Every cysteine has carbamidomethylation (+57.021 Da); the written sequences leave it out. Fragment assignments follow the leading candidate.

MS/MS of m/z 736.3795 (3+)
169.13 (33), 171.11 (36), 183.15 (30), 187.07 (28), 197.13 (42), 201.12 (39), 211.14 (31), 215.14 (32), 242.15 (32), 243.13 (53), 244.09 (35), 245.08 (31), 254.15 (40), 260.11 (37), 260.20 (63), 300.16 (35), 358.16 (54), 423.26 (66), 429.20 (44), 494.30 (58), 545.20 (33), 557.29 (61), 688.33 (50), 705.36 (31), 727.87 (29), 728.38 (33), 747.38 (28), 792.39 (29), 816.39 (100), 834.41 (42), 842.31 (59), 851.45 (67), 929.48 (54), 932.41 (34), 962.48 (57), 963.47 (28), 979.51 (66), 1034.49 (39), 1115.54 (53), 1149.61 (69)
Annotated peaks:
260.20	y_2 +LK
423.26	y_3 +Y
494.30	y_4 +A
851.45	y_7 +DEL
979.51	y_8 +Q
1149.61	y_10 +GL
557.29	b_5
688.33	b_6 +M
816.39	b_7 +Q
929.48	b_8 +I
1115.54	b_10 +EG
962.48	y_8-NH3
171.11	internal-GL
187.07	internal-AD
215.14	internal-LE-CO
242.15	internal-QI
243.13	internal-LE
244.09	internal-QD
245.08	internal-DE
260.11	internal-MQ
300.16	internal-ADL
358.16	internal-DLE
429.20	internal-ADLE
Possible identities:
1. KADLEMQIEGLQDELAYLK | very high
Modifications: none; Molecular formula: C97H159N23O33S; Calculated monoisotopic mass: 2206.1191 Da; Explained intensity: 66%; Backbone bonds with an ion: 11 of 18; From protein: Keratin 93 (krt94, A0A8C4ILG3); Position in protein: 197-215; Species: Dicentrarchus labrax; Peptide ends: one end was not made by the enzyme; Order not fixed by the main ion series: K1-E5, D13-L15, L18-K19

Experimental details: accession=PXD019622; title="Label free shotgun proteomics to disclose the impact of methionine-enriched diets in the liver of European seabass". The material is from Dicentrarchus labrax. The sample: material: liver; time: 85 days of feeding. Protease used: trypsin. Data were collected on Q Exactive.